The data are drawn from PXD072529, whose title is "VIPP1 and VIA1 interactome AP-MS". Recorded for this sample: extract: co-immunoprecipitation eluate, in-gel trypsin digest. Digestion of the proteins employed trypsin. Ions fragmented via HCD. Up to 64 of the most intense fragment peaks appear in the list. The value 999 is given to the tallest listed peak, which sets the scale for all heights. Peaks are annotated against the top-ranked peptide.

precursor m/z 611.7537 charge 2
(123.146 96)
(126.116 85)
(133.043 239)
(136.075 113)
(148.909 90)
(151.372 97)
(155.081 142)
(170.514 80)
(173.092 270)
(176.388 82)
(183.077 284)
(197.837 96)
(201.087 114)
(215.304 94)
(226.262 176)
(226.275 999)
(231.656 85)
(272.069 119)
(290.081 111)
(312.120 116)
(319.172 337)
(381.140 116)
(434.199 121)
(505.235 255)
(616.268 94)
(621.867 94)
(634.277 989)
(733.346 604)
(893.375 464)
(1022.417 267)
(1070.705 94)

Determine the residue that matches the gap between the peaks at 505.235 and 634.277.
The step is 129.042; glutamate (E) has residue mass 129.043 and matches it.

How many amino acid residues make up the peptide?
Residue count: 11.

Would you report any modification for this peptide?
Yes. To be listed: carbamidomethylation on C4.

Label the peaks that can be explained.
y3 +SGR at 319.17 | y4 +D at 434.20 | y5 +A at 505.24 | y6 +E at 634.28 | y7 +V at 733.35 | y8 +C[Carbamidomethyl] at 893.38 | y9 +E at 1022.42 | b2 +EA at 201.09 | y6-H2O at 616.27 | b2-H2O at 183.08 | b3-H2O at 312.12 | a2 at 173.09 | internal EC[Carbamidomethyl]-H2O at 272.07 | internal EC[Carbamidomethyl] at 290.08 | imm C(cam) at 133.04

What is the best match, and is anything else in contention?
EAEC[Carbamidomethyl]VEADSGR
ID confidence: 99%